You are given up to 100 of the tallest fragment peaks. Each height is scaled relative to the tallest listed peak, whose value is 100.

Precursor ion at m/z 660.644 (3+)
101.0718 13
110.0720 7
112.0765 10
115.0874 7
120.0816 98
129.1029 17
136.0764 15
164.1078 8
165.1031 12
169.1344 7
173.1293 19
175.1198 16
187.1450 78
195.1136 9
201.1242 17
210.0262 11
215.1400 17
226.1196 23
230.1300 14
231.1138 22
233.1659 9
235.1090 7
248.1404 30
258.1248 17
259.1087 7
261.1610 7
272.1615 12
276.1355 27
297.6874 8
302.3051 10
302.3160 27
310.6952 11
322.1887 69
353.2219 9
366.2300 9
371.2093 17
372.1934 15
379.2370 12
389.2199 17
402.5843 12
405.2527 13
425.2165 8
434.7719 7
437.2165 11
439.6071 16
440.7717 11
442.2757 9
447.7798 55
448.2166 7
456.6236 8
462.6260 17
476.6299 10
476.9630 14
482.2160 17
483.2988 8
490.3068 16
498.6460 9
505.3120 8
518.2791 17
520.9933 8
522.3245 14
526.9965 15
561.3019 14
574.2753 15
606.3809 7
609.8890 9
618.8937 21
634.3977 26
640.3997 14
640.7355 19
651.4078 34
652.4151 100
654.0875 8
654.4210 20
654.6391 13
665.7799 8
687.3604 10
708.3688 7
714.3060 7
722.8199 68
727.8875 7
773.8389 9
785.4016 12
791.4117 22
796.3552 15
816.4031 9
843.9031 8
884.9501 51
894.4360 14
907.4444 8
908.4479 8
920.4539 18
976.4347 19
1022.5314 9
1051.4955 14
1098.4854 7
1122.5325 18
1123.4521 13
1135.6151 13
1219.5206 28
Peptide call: QFLFPQNEC[Carbamidomethyl]ELHDFR
Assignment confidence: very strong
Elemental formula: C89H126N24O26S
Calculated monoisotopic mass: 1978.8996 Da
Explained intensity: 32%
Order not shown by the fragments: Q1-F2, P5-Q6, N7-E8
Fragment ions: imm(F) 120.0816 | y2 322.1887 | y11^2 722.8199 | a2 248.1404 | y9 1219.5206 | b2 276.1355 | y7 976.4347 | b3-18 371.2093 | b4-18 518.2791 | b2-18 258.1248 | b3 389.2199 | y1 175.1198 | y4 574.2753 | b3-17 372.1934 | y12^2 796.3552 | parent-18^3 654.6391 | a1 101.0718 | y3 437.2165 | y5 687.3604 | y6 816.4031 | y10-17^2 665.7799 | imm(H) 110.0720 | y11-17^2 714.3060 | b2-17 259.1087

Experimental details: Sample species: Bos taurus. The sample was digested using trypsin. Mass spectrometer: Q Exactive.